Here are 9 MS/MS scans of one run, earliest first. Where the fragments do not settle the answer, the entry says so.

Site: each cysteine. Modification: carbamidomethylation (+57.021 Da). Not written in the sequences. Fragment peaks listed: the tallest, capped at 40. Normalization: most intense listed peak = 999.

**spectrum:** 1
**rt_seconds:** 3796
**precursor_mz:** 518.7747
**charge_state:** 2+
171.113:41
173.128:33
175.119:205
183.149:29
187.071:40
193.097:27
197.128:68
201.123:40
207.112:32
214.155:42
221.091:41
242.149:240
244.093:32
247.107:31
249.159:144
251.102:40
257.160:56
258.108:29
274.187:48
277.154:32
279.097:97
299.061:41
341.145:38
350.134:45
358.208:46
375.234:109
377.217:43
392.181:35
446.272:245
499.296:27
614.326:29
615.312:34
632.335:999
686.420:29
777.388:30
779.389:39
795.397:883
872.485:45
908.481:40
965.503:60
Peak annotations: 175.119 y1, 274.187 y2, 375.234 y3, 446.272 y4, 632.335 y6, 795.397 y7, 908.481 y8, 965.503 y9, 242.149 b3, 257.160 y2-NH3, 358.208 y3-NH3, 499.296 y5-H2O, 614.326 y6-H2O, 615.312 y6-NH3, 777.388 y7-H2O, 214.155 a3, 171.113 internal GL, 173.128 internal TV-CO, 187.071 internal DA, 201.123 internal TV, 249.159 internal LY-CO, 251.102 internal YD-CO, 258.108 internal DAA, 277.154 internal LY, 279.097 internal YD, 350.134 internal YDA, 392.181 internal LYD
Candidates:
1. AGLYDAATVR: near certain, 99%

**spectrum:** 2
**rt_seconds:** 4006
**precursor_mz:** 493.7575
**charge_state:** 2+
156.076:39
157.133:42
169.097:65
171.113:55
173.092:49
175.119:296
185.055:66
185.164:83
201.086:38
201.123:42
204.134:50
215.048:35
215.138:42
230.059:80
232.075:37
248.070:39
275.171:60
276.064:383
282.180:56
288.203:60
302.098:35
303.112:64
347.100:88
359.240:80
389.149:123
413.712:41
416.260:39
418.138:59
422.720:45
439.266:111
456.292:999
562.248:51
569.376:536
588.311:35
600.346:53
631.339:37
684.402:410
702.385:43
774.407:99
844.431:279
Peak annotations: 175.119 y1, 288.203 y2, 359.240 y3, 456.292 y4, 569.376 y5, 684.402 y6, 844.431 y7, 422.720 y7 2+, 303.112 b3, 418.138 b4, 439.266 y4-NH3, 413.712 y7-H2O 2+, 169.097 internal PA, 232.075 internal AC, 248.070 internal CD-CO, 276.064 internal CD, 282.180 internal LPA, 347.100 internal ACD, 389.149 internal CDL
Candidates:
1. AACDLPALR: near certain, 99%

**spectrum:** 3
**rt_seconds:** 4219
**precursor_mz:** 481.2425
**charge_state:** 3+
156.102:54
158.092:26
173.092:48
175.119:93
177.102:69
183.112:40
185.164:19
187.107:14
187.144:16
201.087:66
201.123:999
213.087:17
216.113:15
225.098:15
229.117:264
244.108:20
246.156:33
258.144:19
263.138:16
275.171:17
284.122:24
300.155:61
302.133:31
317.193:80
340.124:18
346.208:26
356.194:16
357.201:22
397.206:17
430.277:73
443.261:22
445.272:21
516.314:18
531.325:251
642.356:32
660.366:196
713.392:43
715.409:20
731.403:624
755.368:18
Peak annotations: 275.171 y2, 346.208 y3, 445.272 y4, 516.314 y5, 258.144 y2-NH3
Candidates:
1. YFSHDIYAVAQK: very likely, 90%

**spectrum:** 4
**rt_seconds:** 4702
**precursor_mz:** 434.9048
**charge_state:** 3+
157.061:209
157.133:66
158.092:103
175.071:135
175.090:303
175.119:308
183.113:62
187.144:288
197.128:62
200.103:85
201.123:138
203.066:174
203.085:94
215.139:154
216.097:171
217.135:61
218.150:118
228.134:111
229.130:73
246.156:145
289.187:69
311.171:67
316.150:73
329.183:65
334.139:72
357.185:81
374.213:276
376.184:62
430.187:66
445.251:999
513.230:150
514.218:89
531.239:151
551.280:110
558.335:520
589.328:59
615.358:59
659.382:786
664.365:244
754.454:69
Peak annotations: 175.119 y1, 246.156 y2, 374.213 y3, 445.251 y4, 558.335 y5, 659.382 y6, 203.066 b2, 316.150 b3, 531.239 b5, 158.092 y1-NH3, 229.130 y2-NH3, 357.185 y3-NH3, 754.454 y7-H2O, 513.230 b5-H2O, 514.218 b5-NH3, 175.071 a2, 187.144 internal TL-CO, 197.128 internal TL-H2O, 200.103 internal AQ, 215.139 internal TL, 216.097 internal NT, 228.134 internal LN, 311.171 internal LNT-H2O, 329.183 internal LNT
Candidates:
1. SDLNTLTLAQAR: near certain, 99%

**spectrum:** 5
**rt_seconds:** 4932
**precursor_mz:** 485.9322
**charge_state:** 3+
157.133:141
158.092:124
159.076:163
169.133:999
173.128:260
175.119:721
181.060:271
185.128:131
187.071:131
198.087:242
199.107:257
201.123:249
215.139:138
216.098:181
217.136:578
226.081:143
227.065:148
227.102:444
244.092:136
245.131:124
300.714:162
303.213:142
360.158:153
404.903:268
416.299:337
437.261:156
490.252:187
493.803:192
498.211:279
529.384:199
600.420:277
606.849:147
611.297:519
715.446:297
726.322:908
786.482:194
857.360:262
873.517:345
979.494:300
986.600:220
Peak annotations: 175.119 y1, 303.213 y2, 416.299 y3, 529.384 y4, 600.420 y5, 300.714 y5 2+, 715.446 y6, 786.482 y7, 873.517 y8, 437.261 y8 2+, 986.600 y9, 493.803 y9 2+, 606.849 y11 2+, 404.903 y11 3+, 244.092 b2, 158.092 y1-NH3, 226.081 b2-H2O, 227.065 b2-NH3, 216.098 a2
Candidates:
1. QDPELSADALLKR: near certain, 99%

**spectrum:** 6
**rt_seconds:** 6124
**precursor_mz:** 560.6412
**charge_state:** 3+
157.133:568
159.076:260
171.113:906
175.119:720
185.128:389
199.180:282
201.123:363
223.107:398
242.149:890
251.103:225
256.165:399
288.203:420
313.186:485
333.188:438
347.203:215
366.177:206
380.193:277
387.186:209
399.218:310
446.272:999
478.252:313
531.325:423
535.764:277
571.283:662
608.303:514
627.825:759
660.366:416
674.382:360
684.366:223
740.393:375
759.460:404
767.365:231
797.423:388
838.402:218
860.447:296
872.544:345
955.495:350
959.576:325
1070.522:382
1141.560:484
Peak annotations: 175.119 y1, 347.203 y3, 531.325 y5, 660.366 y6, 797.423 y7, 399.218 y7 2+, 955.495 y9, 478.252 y9 2+, 1070.522 y10, 535.764 y10 2+, 1141.560 y11, 571.283 y11 2+, 627.825 y12 2+, 684.366 y13 2+, 171.113 b2, 242.149 b3, 313.186 b4, 157.133 internal IA-CO, 159.076 internal GT, 185.128 internal IA, 256.165 internal IAA
Candidates:
1. GIAAILADGTHEAITAR: near certain, 99%

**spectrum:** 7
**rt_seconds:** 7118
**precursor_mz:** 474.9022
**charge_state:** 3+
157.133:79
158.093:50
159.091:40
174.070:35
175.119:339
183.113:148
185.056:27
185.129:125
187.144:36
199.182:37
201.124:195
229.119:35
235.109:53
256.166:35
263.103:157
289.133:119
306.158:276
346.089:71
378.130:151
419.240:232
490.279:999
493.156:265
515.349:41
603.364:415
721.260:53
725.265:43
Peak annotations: 175.119 y1, 306.158 y2, 419.240 y3, 490.279 y4, 603.364 y5, 229.119 b2, 721.260 b6, 158.093 y1-NH3, 289.133 y2-NH3, 201.124 a2, 157.133 internal IA-CO, 185.129 internal IA, 235.109 internal FD-CO, 263.103 internal FD, 346.089 internal DDD, 378.130 internal FDD, 493.156 internal FDDD
Candidates:
1. EVFDDDVIALMR: near certain, 99%

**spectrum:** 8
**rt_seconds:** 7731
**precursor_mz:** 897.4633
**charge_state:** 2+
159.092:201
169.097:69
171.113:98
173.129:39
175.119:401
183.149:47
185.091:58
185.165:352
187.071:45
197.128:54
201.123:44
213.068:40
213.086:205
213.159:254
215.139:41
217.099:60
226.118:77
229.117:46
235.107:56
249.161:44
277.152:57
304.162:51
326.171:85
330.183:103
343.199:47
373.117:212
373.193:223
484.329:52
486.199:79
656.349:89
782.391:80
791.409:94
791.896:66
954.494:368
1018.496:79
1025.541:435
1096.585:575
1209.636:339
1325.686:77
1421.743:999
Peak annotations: 175.119 y1, 304.162 y2, 954.494 y7, 1025.541 y8, 1096.585 y9, 1421.743 y12, 213.159 b2, 373.193 b3, 782.391 y13-H2O 2+, 185.165 a2, 185.091 internal PD-CO, 201.123 internal DL-CO, 213.086 internal PD, 229.117 internal DL, 235.107 internal AY, 326.171 internal PDL, 373.117 internal CPD, 486.199 internal LCPD
Candidates:
1. VLCPDLAAYNIFLER: near certain, 99%

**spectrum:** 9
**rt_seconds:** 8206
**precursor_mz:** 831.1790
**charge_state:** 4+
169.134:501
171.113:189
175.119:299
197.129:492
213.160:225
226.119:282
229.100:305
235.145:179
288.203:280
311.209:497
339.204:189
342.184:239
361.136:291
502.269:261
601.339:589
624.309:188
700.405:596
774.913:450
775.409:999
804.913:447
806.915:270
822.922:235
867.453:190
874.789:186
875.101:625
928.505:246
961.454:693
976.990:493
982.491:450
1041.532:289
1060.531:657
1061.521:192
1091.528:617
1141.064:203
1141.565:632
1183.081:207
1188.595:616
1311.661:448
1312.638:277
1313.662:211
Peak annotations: 804.913 y14 2+, 1091.528 y19 2+, 1141.064 y20 2+, 1311.661 y23 2+, 197.129 b2, 601.339 b6, 700.405 b7, 928.505 b9, 1188.595 y21-H2O 2+, 169.134 a2, 226.119 internal PAG, 339.204 internal PAGL, 342.184 internal PMI, 502.269 internal PAGLY
Candidates:
1. VPAGLYVPMIVTEIDDHGQAAWDRNEALIK: toss-up, 60%

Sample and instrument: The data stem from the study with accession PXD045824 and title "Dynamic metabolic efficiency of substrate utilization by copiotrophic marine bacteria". Organisms in this study: Alteromonas macleodii and Ruegeria pomeroyi DSS-3. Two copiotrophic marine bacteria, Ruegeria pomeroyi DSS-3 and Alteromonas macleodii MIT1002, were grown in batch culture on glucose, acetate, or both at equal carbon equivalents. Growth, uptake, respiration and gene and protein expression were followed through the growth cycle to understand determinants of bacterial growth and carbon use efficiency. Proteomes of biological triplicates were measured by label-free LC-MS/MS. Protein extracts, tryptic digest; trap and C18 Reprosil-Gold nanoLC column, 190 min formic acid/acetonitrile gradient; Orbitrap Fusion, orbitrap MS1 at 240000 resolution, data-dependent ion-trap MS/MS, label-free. The sample: strain: DSS-3; material: cells; medium: acetate. Peptides were produced with trypsin as the protease. The experiment used Orbitrap Fusion as its mass spectrometer.